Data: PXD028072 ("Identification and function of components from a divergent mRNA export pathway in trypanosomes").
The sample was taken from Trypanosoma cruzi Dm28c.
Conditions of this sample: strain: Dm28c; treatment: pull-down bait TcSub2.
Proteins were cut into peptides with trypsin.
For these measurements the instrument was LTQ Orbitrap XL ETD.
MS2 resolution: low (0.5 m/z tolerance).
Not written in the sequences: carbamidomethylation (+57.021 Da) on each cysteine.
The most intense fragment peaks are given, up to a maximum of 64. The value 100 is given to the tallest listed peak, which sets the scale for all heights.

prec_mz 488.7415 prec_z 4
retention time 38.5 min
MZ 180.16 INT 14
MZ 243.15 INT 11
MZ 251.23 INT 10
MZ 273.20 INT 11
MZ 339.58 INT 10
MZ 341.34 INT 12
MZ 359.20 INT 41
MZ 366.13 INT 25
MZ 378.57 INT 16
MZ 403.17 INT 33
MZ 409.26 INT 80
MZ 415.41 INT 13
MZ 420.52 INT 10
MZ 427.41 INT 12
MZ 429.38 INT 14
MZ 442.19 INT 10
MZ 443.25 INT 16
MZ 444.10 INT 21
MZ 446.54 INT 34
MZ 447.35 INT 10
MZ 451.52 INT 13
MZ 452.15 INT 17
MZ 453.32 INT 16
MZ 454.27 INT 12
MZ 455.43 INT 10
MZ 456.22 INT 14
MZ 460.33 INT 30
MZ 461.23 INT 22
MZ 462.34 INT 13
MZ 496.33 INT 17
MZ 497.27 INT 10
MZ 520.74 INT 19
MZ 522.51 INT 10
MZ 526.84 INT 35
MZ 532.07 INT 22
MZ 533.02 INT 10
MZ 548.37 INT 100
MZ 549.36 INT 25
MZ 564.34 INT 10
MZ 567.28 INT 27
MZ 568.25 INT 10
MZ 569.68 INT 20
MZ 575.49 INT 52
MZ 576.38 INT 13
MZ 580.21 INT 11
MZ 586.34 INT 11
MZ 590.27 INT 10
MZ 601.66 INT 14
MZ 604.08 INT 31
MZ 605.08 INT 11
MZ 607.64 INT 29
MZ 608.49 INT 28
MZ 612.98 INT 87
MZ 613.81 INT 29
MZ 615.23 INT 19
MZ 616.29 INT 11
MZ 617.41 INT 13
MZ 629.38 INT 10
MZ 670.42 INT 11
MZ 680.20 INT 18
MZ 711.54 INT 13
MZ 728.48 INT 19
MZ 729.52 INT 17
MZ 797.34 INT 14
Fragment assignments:
  359.20 y3
  409.26 y7++ or y10+++
  429.38 b7++
  446.54 y11+++
  496.33 y4
  548.37 y9++
  567.28 y5
  575.49 y14+++
  612.98 y10++
  615.23 b5
  680.20 y6
  728.48 b6
  797.34 b13++
Interpretation: NNKEELEFMHIAHPSR [99%]
Modifications: none; Mass error: -0.1 ppm; Share of listed intensity explained: 39%; Bonds covered: 8 of 15; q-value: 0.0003; From protein: Aminoglycoside phosphotransferase domain-containing protein (TCDM_08893, V5BFW1); Position in protein: 110-125; Neutral mass: 1950.937 Da; Residues the ladder does not order: K3-E5, F8-H10, P14-R16